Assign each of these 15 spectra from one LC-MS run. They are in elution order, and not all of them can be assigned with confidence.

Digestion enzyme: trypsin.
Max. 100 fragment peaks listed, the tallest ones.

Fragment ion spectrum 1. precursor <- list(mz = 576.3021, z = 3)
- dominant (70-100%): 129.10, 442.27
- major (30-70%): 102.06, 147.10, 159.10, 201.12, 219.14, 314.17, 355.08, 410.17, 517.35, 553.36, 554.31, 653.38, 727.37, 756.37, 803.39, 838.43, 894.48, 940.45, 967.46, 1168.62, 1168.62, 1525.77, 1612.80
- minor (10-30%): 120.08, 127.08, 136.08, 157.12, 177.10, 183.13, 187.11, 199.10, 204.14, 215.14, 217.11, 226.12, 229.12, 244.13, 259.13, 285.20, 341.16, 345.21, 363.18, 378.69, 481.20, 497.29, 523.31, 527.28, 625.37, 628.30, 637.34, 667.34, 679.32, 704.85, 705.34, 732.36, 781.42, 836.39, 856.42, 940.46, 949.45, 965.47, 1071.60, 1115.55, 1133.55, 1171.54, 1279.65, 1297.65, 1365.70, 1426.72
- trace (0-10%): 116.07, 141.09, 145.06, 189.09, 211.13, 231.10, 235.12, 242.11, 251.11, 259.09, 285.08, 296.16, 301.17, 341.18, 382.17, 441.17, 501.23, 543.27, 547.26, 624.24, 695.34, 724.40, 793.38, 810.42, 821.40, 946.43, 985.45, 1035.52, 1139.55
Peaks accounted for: 345.21 y3, 442.27 y4, 1168.62 y11, 1297.65 y12, 1426.72 y13, 1525.77 y14, 1612.80 y15, 201.12 b2, 116.07 y2-NH3²⁺, 523.31 y5-H2O, 838.43 y8-H2O, 527.28 y10-H2O²⁺, 1279.65 y12-H2O, 704.85 y13-H2O²⁺, 705.34 y13-NH3²⁺, 296.16 int(PPT), 628.30 int(PSKEEG), 102.06 imm(E)
ID: ISVEEPSKEEGVPPTK with an M+1 precursor
Conf.: 60%
Other candidates: none of these, 40%

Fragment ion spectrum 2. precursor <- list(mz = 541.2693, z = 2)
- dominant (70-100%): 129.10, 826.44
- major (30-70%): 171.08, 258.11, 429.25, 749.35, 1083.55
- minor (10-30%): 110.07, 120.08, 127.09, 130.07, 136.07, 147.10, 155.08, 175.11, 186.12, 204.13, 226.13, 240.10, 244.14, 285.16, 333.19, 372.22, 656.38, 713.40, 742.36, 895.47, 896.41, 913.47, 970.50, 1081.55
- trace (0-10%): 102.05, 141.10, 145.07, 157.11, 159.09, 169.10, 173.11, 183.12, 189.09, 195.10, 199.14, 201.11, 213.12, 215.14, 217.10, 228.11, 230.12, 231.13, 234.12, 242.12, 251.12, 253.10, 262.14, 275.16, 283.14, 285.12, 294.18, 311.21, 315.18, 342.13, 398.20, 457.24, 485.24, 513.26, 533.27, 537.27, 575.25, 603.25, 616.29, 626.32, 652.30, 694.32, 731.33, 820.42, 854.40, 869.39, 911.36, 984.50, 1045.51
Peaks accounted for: 294.18 y2, 537.27 y4, 652.30 y5, 749.35 y6, 896.41 y7, 186.12 b2, 333.19 b3, 129.10 y1-H2O, 731.33 y6-H2O, 315.18 b3-H2O, 120.08 imm(F)
ID: GKFPDENFK
Conf.: 80%
Other candidates: none of these, 20%

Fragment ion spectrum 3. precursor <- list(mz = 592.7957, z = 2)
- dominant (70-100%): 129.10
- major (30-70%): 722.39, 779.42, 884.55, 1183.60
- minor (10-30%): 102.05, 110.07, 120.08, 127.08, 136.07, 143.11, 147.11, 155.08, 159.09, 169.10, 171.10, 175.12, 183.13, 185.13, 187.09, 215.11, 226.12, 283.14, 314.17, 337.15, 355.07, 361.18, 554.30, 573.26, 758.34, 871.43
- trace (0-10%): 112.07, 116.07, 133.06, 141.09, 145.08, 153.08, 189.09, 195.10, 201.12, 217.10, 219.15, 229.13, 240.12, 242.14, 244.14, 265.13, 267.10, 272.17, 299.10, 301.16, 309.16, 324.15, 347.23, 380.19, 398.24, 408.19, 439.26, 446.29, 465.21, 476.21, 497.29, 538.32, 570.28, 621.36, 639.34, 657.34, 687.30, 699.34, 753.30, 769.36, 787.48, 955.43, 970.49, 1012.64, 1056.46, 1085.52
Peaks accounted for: 175.12 y1, 361.18 y3, 476.21 y4, 573.26 y5, 687.30 y6, 758.34 y7, 871.43 y8, 970.49 y9, 1085.52 y10, 314.17 b3, 102.05 imm(E)
ID: VDVIANPDGER
Conf.: 90%
Matched intensity: 16% | Bond coverage: 9 of 10

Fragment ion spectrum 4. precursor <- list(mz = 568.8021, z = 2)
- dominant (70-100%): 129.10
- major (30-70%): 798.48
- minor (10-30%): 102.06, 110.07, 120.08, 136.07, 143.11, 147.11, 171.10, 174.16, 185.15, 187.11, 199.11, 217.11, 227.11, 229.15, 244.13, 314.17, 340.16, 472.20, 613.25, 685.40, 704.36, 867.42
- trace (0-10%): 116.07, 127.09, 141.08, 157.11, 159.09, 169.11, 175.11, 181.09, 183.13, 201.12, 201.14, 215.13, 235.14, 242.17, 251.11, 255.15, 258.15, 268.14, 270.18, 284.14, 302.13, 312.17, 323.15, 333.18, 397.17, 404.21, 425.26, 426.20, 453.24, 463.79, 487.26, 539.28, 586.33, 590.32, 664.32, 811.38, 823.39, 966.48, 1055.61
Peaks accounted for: 333.18 y3, 404.21 y4, 590.32 y6, 704.36 y7, 867.42 y8, 966.48 y9, 270.18 b3, 201.12 y2-NH3, 136.07 imm(Y)
ID: GLVYNSVADAK
Conf.: 90%
Matched intensity: 15% | Bond coverage: 6 of 10

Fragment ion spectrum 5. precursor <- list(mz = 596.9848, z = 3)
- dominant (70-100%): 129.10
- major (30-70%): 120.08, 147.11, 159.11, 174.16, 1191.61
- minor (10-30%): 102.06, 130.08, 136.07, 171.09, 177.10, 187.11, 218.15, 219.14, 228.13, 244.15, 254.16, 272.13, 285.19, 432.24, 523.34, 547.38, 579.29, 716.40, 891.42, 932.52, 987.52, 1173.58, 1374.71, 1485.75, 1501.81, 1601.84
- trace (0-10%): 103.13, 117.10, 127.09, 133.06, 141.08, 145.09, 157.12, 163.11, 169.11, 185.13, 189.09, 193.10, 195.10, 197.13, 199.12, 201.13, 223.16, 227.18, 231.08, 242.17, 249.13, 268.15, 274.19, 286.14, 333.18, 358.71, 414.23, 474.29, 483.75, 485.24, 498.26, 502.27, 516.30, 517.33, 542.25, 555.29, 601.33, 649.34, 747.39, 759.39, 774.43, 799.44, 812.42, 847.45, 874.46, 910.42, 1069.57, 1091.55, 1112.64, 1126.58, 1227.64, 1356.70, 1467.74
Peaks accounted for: 274.19 y2, 932.52 y9, 1069.57 y10, 1126.58 y11, 1227.64 y12, 1374.71 y13, 1601.84 y15, 187.11 b2, 414.23 b4, 555.29 y11-NH3²⁺, 1356.70 y13-H2O, 1485.75 y14-NH3, 120.08 imm(F)
ID: SVVQFTGHGTSNVTVVR with an M+1 precursor
Conf.: 65%
Other candidates: none of these, 35%

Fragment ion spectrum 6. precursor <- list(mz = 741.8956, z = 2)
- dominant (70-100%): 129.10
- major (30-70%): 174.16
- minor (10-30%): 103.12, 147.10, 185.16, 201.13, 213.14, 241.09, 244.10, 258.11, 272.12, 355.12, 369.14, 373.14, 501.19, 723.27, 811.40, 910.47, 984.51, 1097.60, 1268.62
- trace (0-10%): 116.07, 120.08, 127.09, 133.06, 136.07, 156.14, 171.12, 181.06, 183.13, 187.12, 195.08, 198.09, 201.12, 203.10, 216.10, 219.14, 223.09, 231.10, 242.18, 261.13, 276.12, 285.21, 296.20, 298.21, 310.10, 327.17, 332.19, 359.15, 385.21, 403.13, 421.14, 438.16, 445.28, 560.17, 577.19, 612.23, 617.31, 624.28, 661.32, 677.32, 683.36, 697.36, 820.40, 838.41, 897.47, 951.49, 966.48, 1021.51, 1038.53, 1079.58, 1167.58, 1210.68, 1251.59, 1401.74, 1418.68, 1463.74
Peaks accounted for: 897.47 y8, 984.51 y9, 1097.60 y10, 1210.68 y11, 272.12 b3, 385.21 b4, 1079.58 y10-H2O
ID: GDVIISNDGHTILK with an M+1 precursor
Conf.: 50%
Other candidates: none of these, 50%

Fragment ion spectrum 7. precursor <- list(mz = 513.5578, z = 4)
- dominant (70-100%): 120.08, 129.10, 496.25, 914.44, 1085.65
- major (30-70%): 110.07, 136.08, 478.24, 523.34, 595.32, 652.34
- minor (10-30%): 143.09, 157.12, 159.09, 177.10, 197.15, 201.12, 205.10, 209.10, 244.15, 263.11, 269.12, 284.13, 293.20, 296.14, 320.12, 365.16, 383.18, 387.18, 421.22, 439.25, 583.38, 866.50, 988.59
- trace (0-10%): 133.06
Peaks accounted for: 988.59 y9, 1085.65 y10, 583.38 b5, 866.50 b8, 136.08 imm(Y)
ID: KIVEIPGEVPPGKYVVVAR with an M+1 precursor
Conf.: 60%
Other candidates: none of these, 40%

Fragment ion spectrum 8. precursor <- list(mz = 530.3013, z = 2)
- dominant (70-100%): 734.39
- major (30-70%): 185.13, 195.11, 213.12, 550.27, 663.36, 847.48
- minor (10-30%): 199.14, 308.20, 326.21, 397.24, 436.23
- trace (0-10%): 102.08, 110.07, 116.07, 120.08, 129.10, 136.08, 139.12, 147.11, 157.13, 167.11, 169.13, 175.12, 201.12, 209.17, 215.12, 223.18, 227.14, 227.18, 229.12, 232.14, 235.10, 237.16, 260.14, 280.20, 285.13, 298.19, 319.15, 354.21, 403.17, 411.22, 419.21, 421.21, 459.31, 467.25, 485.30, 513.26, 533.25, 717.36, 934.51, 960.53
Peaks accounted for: 175.12 y1, 232.14 y2, 436.23 y4, 550.27 y5, 663.36 y6, 734.39 y7, 847.48 y8, 934.51 y9, 213.12 b2, 326.21 b3, 397.24 b4, 419.21 y4-NH3, 533.25 y5-NH3, 717.36 y7-NH3, 195.11 b2-H2O, 308.20 b3-H2O, 185.13 a2, 201.12 int(SI), 120.08 imm(F)
ID: [Delta:H(2)C(2)]-VSIAINGFGR
Conf.: 90%
Matched intensity: 81% | Bond coverage: 8 of 9

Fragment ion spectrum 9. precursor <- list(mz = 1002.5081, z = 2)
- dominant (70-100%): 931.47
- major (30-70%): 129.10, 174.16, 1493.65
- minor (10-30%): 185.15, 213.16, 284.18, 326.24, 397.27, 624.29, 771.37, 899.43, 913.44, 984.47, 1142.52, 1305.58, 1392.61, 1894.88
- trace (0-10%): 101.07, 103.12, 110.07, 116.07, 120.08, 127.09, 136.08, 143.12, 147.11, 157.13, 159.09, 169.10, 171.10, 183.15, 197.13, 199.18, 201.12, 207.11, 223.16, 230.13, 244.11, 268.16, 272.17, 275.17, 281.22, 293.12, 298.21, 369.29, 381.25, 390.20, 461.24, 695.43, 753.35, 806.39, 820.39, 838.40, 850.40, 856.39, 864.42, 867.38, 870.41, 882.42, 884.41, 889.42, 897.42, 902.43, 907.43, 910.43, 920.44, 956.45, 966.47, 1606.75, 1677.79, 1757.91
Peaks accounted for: 147.11 y1, 275.17 y3, 390.20 y4, 461.24 y5, 624.29 y6, 771.37 y7, 899.43 y8, 1142.52 y10, 1305.58 y11, 1392.61 y12, 1493.65 y13, 1606.75 y14, 1677.79 y15, 213.16 b2, 326.24 b3, 129.10 y1-H2O, 201.12 y2-NH3, 753.35 y7-H2O, 298.21 int(LIA), 101.07 imm(Q), 120.08 imm(F), 136.08 imm(Y)
ID: VLIALTSYNEQFYADGAK with an M+1 precursor
Conf.: 99%
Matched intensity: 41% | Bond coverage: 14 of 17

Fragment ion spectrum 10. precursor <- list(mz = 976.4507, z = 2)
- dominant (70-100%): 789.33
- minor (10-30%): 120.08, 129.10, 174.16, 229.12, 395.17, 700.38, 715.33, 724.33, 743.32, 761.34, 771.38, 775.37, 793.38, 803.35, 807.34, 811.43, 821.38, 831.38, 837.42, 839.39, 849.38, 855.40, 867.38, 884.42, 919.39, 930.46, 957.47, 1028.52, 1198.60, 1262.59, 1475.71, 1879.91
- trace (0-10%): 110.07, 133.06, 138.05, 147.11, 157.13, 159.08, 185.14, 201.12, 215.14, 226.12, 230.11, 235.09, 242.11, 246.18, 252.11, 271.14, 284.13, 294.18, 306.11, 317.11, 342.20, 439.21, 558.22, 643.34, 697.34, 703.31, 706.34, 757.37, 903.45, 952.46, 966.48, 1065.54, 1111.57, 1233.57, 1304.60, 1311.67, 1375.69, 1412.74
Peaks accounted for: 147.11 y1, 246.18 y2, 643.34 y5, 700.38 y6, 957.47 y8, 1028.52 y9, 1262.59 y11, 1375.69 y12, 317.11 b4, 129.10 y1-H2O, 1198.60 y11-CH4SO, 1311.67 y12-CH4SO, 558.22 b7-H2O, 120.08 imm(F)
ID: DGSGSATLSM[Oxidation]AWAGYSFVK with an M+1 precursor
Conf.: 99%
Matched intensity: 22% | Bond coverage: 9 of 18

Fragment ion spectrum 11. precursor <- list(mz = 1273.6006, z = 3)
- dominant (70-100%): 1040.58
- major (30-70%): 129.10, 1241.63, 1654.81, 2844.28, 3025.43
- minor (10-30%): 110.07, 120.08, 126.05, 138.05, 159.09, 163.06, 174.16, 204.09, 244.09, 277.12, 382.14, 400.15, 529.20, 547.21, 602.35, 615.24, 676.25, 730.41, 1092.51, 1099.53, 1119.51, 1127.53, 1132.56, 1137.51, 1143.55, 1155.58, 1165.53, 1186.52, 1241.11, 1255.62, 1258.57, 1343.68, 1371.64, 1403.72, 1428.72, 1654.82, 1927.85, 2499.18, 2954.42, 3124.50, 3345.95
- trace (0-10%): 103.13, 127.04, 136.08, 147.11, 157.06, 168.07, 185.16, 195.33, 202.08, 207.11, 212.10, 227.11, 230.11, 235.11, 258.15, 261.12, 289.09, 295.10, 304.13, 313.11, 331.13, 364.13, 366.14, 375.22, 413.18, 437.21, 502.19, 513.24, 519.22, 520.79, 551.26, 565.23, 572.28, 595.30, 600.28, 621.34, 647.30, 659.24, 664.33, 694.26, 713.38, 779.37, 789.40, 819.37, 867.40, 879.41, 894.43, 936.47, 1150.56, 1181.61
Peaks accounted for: 147.11 y1, 375.22 y3, 602.35 y5, 730.41 y6, 1040.58 y9, 520.79 y9²⁺, 1155.58 y10, 1428.72 y12, 779.37 y13²⁺, 1654.81 y14, 1127.53 y19²⁺, 2954.42 y25, 3025.43 y26, 3124.50 y27, 244.09 b2, 331.13 b3, 565.23 b5, 694.26 b6, 129.10 y1-H2O, 258.15 y2-H2O, 713.38 y6-NH3, 313.11 b3-H2O, 400.15 b4-H2O, 547.21 b5-H2O, 676.25 b6-H2O, 1186.52 b21-H2O²⁺, 413.18 int(PEW), 615.24 int(PEWSD), 110.07 imm(H), 120.08 imm(F)
ID: ENSSFEVANSAEWISHFDIPEWSDPNVQNLVEK with an M+1 precursor
Conf.: 90%
Matched intensity: 41% | Bond coverage: 16 of 32

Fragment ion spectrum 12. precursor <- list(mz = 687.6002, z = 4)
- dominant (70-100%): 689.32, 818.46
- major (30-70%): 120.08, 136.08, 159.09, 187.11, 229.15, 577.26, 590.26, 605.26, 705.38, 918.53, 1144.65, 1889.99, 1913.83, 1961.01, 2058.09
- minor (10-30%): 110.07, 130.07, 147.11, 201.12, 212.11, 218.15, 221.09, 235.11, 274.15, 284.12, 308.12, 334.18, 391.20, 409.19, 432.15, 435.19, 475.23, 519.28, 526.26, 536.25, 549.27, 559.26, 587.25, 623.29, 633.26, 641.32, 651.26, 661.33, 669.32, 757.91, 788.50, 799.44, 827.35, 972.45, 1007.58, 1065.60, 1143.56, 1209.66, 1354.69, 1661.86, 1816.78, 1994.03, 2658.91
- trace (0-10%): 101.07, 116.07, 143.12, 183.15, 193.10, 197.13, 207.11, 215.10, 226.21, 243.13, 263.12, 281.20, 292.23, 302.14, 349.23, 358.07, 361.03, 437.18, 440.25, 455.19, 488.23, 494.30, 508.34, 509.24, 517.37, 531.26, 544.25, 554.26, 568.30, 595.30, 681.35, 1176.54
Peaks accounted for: 147.11 y1, 494.30 y4, 1007.58 y9, 1144.65 y10, 757.91 y13²⁺, 1661.86 y14, 1889.99 y16, 1961.01 y17, 2058.09 y18, 475.23 b5, 590.26 b6, 689.32 b7, 972.45 b10, 229.15 y2-NH3, 661.33 a7, 284.12 int(PAD), 101.07 imm(Q), 110.07 imm(H), 120.08 imm(F)
ID: KGSMADVPADLM[Oxidation]EQIHGLETLFTVK with an M+1 precursor
Conf.: 98%
Matched intensity: 31% | Bond coverage: 12 of 24

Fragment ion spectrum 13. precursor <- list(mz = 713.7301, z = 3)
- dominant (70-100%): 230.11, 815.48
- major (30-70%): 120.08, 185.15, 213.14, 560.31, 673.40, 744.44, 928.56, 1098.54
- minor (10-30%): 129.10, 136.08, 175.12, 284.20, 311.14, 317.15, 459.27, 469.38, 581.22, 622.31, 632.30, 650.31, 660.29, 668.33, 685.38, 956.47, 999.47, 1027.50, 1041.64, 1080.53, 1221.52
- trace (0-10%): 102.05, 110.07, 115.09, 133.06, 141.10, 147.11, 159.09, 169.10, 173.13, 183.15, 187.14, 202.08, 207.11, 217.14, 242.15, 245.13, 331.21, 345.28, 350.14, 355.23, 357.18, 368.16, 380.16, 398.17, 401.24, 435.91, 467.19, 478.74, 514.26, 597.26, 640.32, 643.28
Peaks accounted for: 175.12 y1, 331.21 y2, 459.27 y3, 560.31 y4, 673.40 y5, 744.44 y6, 815.48 y7, 928.56 y8, 1041.64 y9, 284.20 b3, 355.23 b4, 956.47 b11, 1027.50 b12, 1098.54 b13, 1080.53 b13-H2O, 202.08 int(GSG), 230.11 int(TQ), 102.05 imm(E)
ID: LVAAEDGSGVGAAIIAALTQK[Formyl]R
Conf.: 90%
Matched intensity: 58% | Bond coverage: 13 of 21

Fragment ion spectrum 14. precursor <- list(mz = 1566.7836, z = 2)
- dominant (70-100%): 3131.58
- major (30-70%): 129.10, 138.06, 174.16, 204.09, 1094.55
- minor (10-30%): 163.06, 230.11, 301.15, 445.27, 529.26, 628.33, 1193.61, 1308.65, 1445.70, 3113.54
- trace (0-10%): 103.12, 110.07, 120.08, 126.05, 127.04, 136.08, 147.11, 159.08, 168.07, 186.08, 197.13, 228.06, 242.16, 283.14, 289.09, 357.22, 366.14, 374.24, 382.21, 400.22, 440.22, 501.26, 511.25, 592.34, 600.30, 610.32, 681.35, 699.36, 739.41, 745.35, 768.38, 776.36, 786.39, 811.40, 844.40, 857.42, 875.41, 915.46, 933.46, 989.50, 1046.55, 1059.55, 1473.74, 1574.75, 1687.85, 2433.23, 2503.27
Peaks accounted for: 147.11 y1, 374.24 y3, 445.27 y4, 592.34 y5, 739.41 y6, 1094.55 y9, 1193.61 y10, 1308.65 y11, 1445.70 y12, 1574.75 y13, 1687.85 y14, 2433.23 y21, 230.11 b3, 301.15 b4, 400.22 b5, 529.26 b6, 628.33 b7, 699.36 b8, 786.39 b9, 933.46 b10, 1046.55 b11, 129.10 y1-H2O, 357.22 y3-NH3, 283.14 b4-H2O, 382.21 b5-H2O, 511.25 b6-H2O, 610.32 b7-H2O, 681.35 b8-H2O, 768.38 b9-H2O, 915.46 b10-H2O, 1059.55 b21-NH3²⁺, 3131.58 precursor, 197.13 int(VP), 110.07 imm(H), 120.08 imm(F)
ID: SAAAVEVASFLNGNIIEHDVPEEFFANLK with an M+1 precursor
Conf.: 65%
Other candidates: SAAAVEVASFLN[Deamidated]GNIIEHDVPEEFFANLK, 25%; SAAAVEVASFLNGN[Deamidated]IIEHDVPEEFFANLK, 5%
Deamidation and a 13C precursor both add about 1 Da.

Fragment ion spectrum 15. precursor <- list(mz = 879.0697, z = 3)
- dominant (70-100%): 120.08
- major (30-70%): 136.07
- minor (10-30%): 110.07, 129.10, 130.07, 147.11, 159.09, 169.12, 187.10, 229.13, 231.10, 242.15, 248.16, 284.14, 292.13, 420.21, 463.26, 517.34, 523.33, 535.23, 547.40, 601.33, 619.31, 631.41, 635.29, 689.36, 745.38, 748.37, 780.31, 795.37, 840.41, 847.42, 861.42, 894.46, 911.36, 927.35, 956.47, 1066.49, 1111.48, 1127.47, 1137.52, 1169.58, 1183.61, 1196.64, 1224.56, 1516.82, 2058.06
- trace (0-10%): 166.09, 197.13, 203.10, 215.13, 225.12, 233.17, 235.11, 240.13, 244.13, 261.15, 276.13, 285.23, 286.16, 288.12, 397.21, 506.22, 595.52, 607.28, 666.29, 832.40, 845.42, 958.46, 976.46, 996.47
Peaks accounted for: 248.16 y2, 420.21 y4, 535.23 y5, 666.29 y6, 780.31 y7, 911.36 y8, 1111.48 y10, 1224.56 y11, 231.10 b2, 203.10 a2, 120.08 imm(F), 136.07 imm(Y)
ID: TEYQLLDIDDGFLSLMNMDGDTK with an M+1 precursor
Conf.: 90%
Matched intensity: 29% | Bond coverage: 9 of 22